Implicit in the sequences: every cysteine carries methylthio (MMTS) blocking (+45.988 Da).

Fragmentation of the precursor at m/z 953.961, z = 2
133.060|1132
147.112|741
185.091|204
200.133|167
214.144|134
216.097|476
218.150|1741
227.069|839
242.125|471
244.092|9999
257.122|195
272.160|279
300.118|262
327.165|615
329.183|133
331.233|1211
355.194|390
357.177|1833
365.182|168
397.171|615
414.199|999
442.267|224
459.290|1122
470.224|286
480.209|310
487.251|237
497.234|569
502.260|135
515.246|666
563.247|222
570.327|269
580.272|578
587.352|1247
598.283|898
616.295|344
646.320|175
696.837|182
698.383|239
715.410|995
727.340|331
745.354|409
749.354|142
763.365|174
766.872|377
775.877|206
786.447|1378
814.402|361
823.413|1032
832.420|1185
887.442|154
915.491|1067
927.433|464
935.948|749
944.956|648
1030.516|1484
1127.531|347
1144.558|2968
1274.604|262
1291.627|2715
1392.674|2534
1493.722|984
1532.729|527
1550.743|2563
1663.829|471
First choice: DQLGTTFNDEAQQQLAK
Assignment confidence: near certain
Elemental formula: C80H127N23O31 | Matched intensity: 87% | Cleavages seen: 15 of 16 | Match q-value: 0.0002 | Observed mass: 1905.907 Da | Order taken from the database: D1-Q2
Annotation: 147.112 (y1), 216.097 (a2), 218.150 (y2), 227.069 (b2-NH3), 244.092 (b2), 257.122 (internal QQ), 272.160 (internal LGT), 329.183 (a3), 331.233 (y3), 357.177 (b3), 397.171 (b4-NH3), 414.199 (b4), 442.267 (y4-NH3), 459.290 (y4), 487.251 (a5), 497.234 (b5-H2O), 515.246 (b5), 570.327 (y5-NH3), 587.352 (y5), 598.283 (b6-H2O), 616.295 (b6), 646.320 (y11++), 696.837 (y12++), 698.383 (y6-NH3), 715.410 (y6), 745.354 (b7-H2O), 763.365 (b7), 766.872 (y14-H2O++), 775.877 (y14++), 786.447 (y7), 823.413 (y15-H2O++), 832.420 (y15++), 887.442 (y16-H2O++), 915.491 (y8), 944.956 (parent-H2O++), 1030.516 (y9), 1127.531 (y10-NH3), 1144.558 (y10), 1274.604 (y11-NH3), 1291.627 (y11), 1392.674 (y12), 1493.722 (y13), 1532.729 (y14-H2O), 1550.743 (y14), 1663.829 (y15)

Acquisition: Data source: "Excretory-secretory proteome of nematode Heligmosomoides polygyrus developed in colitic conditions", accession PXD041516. The biological source of the sample is Heligmosomoides polygyrus bakeri. Sample conditions: material: excretory-secretory products; time: L4 stage (6 days post infection). Digestion enzyme: trypsin. MS/MS acquired on LTQ Orbitrap Elite.